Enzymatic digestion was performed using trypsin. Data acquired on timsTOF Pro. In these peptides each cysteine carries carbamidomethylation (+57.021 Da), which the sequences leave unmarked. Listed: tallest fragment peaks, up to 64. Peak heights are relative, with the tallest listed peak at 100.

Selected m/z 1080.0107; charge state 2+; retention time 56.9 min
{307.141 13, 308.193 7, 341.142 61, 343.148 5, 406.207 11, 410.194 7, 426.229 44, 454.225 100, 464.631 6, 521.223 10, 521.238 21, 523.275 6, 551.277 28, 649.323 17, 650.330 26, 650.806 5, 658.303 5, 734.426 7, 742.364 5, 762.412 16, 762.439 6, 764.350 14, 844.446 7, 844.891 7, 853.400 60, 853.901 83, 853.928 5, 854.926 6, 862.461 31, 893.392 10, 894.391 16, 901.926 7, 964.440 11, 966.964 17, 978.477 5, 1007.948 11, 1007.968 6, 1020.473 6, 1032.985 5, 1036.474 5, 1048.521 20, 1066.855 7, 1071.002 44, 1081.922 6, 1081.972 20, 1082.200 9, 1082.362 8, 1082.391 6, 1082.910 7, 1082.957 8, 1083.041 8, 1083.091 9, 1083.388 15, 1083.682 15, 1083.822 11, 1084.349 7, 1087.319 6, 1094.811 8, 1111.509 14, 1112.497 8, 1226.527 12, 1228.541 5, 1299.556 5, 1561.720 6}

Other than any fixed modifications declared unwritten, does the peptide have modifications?
None to report.

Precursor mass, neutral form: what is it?
By the relation M = (m/z − 1.00728) × 2, M is 2158.007 Da.

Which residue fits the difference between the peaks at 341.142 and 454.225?
Taking the difference yields 113.083, in agreement with leucine or isoleucine (L/I), residue mass 113.084.

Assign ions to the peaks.
307.141 → y2
308.193 → internal-LPP
341.142 → b3
406.207 → y3
426.229 → a4
454.225 → b4
521.238 → y4
551.277 → b5
649.323 → y5
764.350 → y6
844.446 → b8-H2O
844.891 → y15-NH3²⁺
853.400 → y15²⁺
853.901 → y15²⁺ isotope
862.461 → b8
893.392 → y7
964.440 → y8
966.964 → y17²⁺
1048.521 → b10
1071.002 → precursor-H2O²⁺
1111.509 → y9
1226.527 → y10

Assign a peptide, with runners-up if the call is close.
{"PENLPPLTADFAEDKDVCK": "99%"}

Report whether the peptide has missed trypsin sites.
Number missed: 1, directly after K15.

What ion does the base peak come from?
m/z 454.225 is identified as b4, representing the first 4 residues (PENL), charge 1+.